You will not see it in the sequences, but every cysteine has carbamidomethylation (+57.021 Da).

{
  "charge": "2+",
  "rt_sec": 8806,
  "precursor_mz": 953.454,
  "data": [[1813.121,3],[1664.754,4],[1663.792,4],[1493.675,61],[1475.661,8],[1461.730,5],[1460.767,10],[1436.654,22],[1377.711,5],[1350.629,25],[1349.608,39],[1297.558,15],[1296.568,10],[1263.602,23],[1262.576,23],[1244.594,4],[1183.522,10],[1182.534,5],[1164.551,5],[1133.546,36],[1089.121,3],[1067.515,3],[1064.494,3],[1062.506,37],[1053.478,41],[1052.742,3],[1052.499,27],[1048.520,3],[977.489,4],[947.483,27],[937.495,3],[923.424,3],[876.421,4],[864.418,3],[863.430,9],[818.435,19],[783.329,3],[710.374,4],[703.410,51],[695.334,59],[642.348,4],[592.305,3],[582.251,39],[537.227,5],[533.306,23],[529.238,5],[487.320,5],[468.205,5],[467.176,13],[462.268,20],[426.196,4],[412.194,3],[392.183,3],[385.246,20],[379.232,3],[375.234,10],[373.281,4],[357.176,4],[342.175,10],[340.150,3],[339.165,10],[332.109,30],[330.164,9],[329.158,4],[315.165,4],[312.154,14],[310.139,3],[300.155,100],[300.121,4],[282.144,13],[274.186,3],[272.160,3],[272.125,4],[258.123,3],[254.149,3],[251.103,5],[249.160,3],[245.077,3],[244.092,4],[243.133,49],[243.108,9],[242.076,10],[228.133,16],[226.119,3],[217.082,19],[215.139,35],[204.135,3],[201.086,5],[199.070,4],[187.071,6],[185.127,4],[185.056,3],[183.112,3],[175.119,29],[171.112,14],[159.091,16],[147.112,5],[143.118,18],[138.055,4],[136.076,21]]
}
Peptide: LEGLGSSEADQ(deam)DGLASTVR (99%)
PTMs: deamidation on Q11
Formula: C77H128N22O34
Monoisotopic mass: 1904.8963 Da
Protein match: Cytoskeleton-associated protein 4 (CKAP4, Q07065)
Taxon: Homo sapiens
Residues the ladder does not order: L1-E2, G13-L14
Peak identities:
internal GL-CO: 143.12
internal GL: 171.11
y1: 175.12
internal LA: 185.13
internal EG: 187.07
internal SE-H2O: 199.07
internal EA: 201.09
a2: 215.14
internal SE: 217.08
internal GLG: 228.13
b2: 243.13
internal DQ(deam): 245.08
a3: 272.16
y2: 274.19
b3-H2O: 282.14
b3: 300.16
internal GLGS: 315.17
internal EGLG: 357.18
y3: 375.23
y4: 462.27
y5: 533.31
y7: 703.41
y8: 818.44
y9: 947.48
y10: 1062.51
y11: 1133.55
y12-H2O: 1244.59
y12: 1262.58
y13: 1349.61
y14: 1436.65
y15-H2O: 1475.66
y15: 1493.68
y17: 1663.79

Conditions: Taxonomy: Homo sapiens. Sample conditions: material: eutopic endometrial stromal cells; clinical group: control (no endometriosis); method: SILAC spike-in standard, Q Exactive LC-MS/MS. Peptides were produced with trypsin as the protease. Acquired with HCD fragmentation.